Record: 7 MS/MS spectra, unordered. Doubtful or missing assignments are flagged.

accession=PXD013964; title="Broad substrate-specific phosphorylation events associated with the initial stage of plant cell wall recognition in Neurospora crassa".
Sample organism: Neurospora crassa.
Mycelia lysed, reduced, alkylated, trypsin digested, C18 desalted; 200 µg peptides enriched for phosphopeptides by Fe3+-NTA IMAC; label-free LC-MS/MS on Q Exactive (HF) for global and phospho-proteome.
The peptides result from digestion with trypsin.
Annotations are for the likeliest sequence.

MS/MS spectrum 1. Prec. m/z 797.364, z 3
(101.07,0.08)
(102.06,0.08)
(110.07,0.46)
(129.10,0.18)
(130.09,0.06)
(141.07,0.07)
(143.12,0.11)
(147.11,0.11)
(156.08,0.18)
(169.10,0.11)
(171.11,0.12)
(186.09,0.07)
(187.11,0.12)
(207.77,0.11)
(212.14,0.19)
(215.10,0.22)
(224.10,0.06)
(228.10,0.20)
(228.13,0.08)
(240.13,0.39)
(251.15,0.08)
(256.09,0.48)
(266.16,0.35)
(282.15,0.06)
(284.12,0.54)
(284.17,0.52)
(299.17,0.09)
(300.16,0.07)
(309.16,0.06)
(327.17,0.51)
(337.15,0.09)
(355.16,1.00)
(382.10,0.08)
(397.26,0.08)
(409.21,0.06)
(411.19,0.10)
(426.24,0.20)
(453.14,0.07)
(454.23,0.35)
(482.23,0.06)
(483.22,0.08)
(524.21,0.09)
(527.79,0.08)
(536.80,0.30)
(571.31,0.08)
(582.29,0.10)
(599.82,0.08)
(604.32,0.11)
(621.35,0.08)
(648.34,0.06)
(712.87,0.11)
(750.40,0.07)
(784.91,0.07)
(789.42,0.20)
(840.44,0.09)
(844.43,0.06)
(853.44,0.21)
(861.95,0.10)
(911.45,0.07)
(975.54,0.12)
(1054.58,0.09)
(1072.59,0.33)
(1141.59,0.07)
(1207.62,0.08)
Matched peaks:
y(1) +K: 147.11
y(2) +H: 284.17
y(3) +I: 397.26
y(5) +SH: 621.35
y(6) +E: 750.40
y(8) +PK: 975.54
y(9) +P: 1072.59
y(9)^2+: 536.80
b(2) +VD: 215.10
b(3) +S(ph): 382.10
b(4) +A: 453.14
y(1)-H2O: 129.10
y(1)-NH3: 130.09
y(2)-H2O: 266.16
y(9)-H2O: 1054.58
y(9)-H2O^2+: 527.79
y(10)-H3PO4^2+: 571.31
b(3)-H3PO4: 284.12
b(4)-H3PO4: 355.16
b(5)-H3PO4: 454.23
b(6)-H3PO4: 582.29
a(2): 187.11
int(AV-CO): 143.12
int(AV): 171.11
int(QG): 186.09
int(VQ): 228.13
int(HI): 251.15
int(GLE-H2O): 282.15
int(AVQ): 299.17
int(GLE): 300.16
immonium Q: 101.07
immonium E: 102.06
immonium H: 110.07
Peptide candidates: {"VDS(ph)AVQGLEATS(ph)PPKESHIHK": "high"}
Share of listed intensity explained: 59% | Backbone bonds with an ion: 10 of 20 | Taxon: Neurospora crassa

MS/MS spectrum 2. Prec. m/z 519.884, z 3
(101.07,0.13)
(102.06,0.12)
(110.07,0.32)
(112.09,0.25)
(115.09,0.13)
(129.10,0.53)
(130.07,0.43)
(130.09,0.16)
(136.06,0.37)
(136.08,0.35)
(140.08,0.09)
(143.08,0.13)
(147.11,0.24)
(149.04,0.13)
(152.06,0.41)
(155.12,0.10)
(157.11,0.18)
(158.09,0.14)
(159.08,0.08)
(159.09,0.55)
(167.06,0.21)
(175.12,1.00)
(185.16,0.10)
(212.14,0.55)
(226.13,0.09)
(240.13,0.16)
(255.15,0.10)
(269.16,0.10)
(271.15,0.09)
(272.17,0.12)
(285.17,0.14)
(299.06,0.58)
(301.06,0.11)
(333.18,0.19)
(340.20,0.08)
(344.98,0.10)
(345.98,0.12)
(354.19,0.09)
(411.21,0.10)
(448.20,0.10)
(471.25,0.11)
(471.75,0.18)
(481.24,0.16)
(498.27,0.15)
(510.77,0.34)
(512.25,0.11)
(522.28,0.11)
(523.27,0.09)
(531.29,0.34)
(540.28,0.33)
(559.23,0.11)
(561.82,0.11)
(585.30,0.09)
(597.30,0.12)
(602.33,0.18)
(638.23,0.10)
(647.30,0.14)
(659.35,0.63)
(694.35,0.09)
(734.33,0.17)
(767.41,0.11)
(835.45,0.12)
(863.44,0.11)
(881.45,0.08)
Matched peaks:
y(1) +K: 147.11
y(3) +GE: 333.18
y(4) +D: 448.20
y(6) +AQ: 647.30
y(7) +S: 734.33
b(2) +RQ: 285.17
b(5) +S(ph)GE: 638.23
y(1)-H2O: 129.10
y(1)-NH3: 130.09
y(2)-NH3^2+: 130.07
y(5)-NH3: 559.23
b(3)-H3PO4: 354.19
b(4)-H3PO4: 411.21
immonium Q: 101.07
immonium E: 102.06
immonium R-NH3: 112.09
immonium W: 159.09
Peptide candidates: {"RQS(ph)GEWSAQDGEK": "very high"}
Share of listed intensity explained: 27% | Backbone bonds with an ion: 7 of 12 | Taxon: Neurospora crassa

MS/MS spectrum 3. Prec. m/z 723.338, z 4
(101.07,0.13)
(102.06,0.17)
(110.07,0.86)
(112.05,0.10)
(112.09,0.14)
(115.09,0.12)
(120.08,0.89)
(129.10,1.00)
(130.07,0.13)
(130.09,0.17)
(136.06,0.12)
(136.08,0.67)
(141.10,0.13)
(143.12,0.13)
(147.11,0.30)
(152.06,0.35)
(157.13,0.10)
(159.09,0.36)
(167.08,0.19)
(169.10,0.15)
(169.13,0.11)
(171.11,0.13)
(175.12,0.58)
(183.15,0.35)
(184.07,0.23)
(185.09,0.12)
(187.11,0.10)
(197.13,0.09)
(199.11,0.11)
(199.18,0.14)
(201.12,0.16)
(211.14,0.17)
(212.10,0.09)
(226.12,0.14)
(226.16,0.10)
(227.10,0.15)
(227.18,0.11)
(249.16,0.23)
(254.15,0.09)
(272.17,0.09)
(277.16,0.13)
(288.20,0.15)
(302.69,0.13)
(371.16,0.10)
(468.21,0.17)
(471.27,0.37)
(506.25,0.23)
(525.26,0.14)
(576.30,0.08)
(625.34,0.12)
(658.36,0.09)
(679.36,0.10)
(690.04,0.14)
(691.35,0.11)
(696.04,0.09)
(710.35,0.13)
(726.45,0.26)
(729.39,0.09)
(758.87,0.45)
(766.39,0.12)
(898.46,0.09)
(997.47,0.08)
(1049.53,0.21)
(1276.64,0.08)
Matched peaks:
y(1) +R: 175.12
y(4) +PAQ: 471.27
y(6) +AH: 679.36
y(7) +S: 766.39
y(9) +PW: 1049.53
y(9)^2+: 525.26
y(13)^2+: 710.35
y(14)^2+ +P: 758.87
y(14)^3+: 506.25
b(9): 997.47
b(12)-H3PO4: 1276.64
int(PSGE): 371.16
int(PPSGE): 468.21
immonium Q: 101.07
immonium E: 102.06
immonium H: 110.07
immonium R-NH3: 112.09
immonium W: 159.09
Peptide candidates: {"RKPGEDDAQS(ph)PLPPSGEPWSAHPAQR": "high"}
Share of listed intensity explained: 34% | Backbone bonds with an ion: 8 of 25 | Taxon: Neurospora crassa

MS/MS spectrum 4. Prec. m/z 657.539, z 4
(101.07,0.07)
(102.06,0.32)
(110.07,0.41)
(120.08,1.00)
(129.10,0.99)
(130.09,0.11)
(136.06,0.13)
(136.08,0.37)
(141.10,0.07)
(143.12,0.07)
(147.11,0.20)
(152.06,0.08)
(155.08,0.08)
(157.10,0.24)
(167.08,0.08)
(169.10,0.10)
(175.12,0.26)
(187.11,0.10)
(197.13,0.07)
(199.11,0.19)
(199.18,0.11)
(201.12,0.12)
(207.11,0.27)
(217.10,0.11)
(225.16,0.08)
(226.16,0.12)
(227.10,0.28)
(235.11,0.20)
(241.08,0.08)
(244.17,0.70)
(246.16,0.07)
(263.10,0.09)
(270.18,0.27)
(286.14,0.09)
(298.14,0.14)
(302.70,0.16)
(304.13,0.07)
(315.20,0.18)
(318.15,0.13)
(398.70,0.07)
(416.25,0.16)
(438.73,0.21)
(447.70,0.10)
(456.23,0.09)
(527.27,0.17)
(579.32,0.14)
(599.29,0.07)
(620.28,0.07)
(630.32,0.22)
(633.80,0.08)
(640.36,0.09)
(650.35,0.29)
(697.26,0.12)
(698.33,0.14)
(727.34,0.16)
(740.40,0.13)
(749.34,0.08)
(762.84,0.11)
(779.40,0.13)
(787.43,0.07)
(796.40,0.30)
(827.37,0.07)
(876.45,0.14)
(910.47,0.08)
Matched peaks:
y(1) +K: 147.11
y(2) +P: 244.17
y(3) +A: 315.20
y(4) +T: 416.25
y(5) +Y: 579.32
y(6) +A: 650.35
y(7) +E: 779.40
y(8) +P: 876.45
y(8)^2+: 438.73
b(2) +GV: 157.10
b(3) +L: 270.18
b(10)^2+: 599.29
y(1)-NH3: 130.09
y(2)-H2O: 226.16
b(11)-H3PO4^2+: 633.80
b(12)-H3PO4^2+: 698.33
b(13)-H3PO4^2+: 762.84
b(14)-H3PO4^2+: 827.37
a(2): 129.10
int(AP-CO): 141.10
int(AP): 169.10
int(EP-CO): 199.11
int(AY-CO): 207.11
int(EP): 227.10
int(AY): 235.11
int(PEA): 298.14
immonium E: 102.06
immonium H: 110.07
immonium F: 120.08
immonium Y: 136.08
Peptide candidates: {"GVLLDDHHYFS(ph)EEEPEAYTAPK": "very high"}
Share of listed intensity explained: 67% | Backbone bonds with an ion: 11 of 21 | Taxon: Neurospora crassa

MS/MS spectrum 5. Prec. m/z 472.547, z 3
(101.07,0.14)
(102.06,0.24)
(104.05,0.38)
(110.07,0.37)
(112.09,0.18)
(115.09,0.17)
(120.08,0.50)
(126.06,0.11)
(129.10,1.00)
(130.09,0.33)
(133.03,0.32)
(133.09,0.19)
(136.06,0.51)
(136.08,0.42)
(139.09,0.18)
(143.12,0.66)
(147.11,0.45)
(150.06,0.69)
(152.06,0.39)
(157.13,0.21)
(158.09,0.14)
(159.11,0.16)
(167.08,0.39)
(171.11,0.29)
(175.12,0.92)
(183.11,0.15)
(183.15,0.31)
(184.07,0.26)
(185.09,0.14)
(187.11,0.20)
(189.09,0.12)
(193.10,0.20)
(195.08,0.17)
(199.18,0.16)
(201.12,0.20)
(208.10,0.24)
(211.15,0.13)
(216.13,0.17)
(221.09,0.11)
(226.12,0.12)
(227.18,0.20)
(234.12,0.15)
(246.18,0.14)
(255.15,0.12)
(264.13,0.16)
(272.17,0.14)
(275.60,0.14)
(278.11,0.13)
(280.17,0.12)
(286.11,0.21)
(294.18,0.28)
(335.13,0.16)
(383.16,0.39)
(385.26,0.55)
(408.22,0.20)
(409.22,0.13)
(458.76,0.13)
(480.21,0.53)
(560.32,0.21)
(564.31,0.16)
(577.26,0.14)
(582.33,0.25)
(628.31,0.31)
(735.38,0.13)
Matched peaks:
y(1) +K: 147.11
y(2) +F: 294.18
y(3) +N: 408.22
y(5) +GY: 628.31
y(1)-H2O: 129.10
y(1)-NH3: 130.09
b(3)-H3PO4: 286.11
b(4)-H3PO4: 383.16
b(5)-H3PO4: 480.21
b(6)-H3PO4: 577.26
a(2): 189.09
int(GYN): 335.13
immonium E: 102.06
immonium F: 120.08
immonium Y: 136.08
Peptide candidates: {"SES(ph)PPPLGYNFK": "low", "S(ph)ESPPPLGYNFK": "low"}
Same sequence; the site is what is uncertain.
Taxon: Neurospora crassa

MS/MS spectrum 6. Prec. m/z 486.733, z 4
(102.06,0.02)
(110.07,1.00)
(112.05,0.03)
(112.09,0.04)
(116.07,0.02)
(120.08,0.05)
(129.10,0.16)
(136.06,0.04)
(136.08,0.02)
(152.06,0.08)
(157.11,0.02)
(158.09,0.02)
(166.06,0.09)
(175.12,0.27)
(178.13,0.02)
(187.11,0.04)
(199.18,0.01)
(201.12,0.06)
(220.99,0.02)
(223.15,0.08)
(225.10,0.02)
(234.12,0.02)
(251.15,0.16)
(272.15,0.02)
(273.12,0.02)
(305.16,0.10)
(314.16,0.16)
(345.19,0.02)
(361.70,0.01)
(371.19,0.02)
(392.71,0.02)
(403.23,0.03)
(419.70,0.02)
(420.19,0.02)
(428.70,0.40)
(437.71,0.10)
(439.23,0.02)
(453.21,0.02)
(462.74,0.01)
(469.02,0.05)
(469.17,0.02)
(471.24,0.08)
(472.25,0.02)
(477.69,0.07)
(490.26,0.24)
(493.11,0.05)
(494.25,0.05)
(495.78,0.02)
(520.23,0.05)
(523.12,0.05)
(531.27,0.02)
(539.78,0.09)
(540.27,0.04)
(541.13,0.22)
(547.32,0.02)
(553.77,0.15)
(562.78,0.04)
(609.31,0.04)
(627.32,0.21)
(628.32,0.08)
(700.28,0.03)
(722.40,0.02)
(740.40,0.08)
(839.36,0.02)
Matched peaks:
y(1) +R: 175.12
y(3) +ID: 403.23
y(4) +S: 490.26
y(5) +H: 627.32
y(5)^2+: 314.16
y(6) +I: 740.40
y(7)^2+ +H: 439.23
y(8)^2+ +I: 495.78
b(2)^2+ +RR: 157.11
b(4)^2+ +TE: 272.15
b(7)^2+ +ES(ph)D: 477.69
y(1)-NH3: 158.09
y(2)-NH3: 273.12
y(4)-H2O: 472.25
y(5)-H2O: 609.31
y(5)-H2O^2+: 305.16
y(6)-H2O: 722.40
y(6)-H2O^2+: 361.70
b(6)-H3PO4^2+: 371.19
b(7)-H3PO4^2+: 428.70
b(7)-NH3^2+: 469.17
b(9)-H3PO4^2+: 553.77
int(SI): 201.12
int(IH-CO): 223.15
int(HS): 225.10
int(IH): 251.15
int(HSID): 453.21
immonium E: 102.06
immonium H: 110.07
immonium R-NH3: 112.09
Peptide candidates: {"RRTEES(ph)DIHIHSIDR": "high", "RRT(ph)EESDIHIHSIDR": "very low"}
Same sequence; the site is what is uncertain.
Share of listed intensity explained: 67% | Backbone bonds with an ion: 9 of 14 | Taxon: Neurospora crassa

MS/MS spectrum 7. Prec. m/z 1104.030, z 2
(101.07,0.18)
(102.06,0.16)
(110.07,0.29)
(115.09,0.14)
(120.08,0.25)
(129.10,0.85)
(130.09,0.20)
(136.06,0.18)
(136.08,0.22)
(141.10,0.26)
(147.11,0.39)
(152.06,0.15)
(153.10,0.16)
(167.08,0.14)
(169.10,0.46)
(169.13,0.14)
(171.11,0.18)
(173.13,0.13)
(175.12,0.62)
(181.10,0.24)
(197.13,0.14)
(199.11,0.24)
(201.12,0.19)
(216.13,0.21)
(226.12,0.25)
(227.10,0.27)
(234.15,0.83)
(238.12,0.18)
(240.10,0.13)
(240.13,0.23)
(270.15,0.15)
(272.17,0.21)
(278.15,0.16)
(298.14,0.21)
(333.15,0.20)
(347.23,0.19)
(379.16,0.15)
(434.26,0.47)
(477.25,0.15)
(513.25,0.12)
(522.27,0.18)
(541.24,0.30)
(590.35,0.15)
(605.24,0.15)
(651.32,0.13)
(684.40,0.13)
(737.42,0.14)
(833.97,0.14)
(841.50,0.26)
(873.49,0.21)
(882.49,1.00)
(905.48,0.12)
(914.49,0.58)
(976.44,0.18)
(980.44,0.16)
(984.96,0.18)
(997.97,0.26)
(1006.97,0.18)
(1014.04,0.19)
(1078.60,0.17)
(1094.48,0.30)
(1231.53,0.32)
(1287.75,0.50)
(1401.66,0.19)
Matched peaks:
y(1) +K: 147.11
y(2) +S: 234.15
y(3) +L: 347.23
y(4) +S: 434.26
y(6) +GV: 590.35
y(7) +F: 737.42
y(12): 1287.75
y(17)^2+: 914.49
y(1)-H2O: 129.10
y(1)-NH3: 130.09
y(2)-H2O: 216.13
y(17)-CH4SO^2+: 882.49
y(17)-H2O^2+: 905.48
b(4)-H3PO4: 379.16
int(PPM(ox)AQ): 541.24
immonium Q: 101.07
immonium F: 120.08
Peptide candidates: {"(pyro)-QST(ph)PPM(ox)AQPTRPVFGVSLSK": "moderate", "(pyro)-QS(ph)TPPM(ox)AQPTRPVFGVSLSK": "very low"}
Same sequence; the site is what is uncertain.
Taxon: Neurospora crassa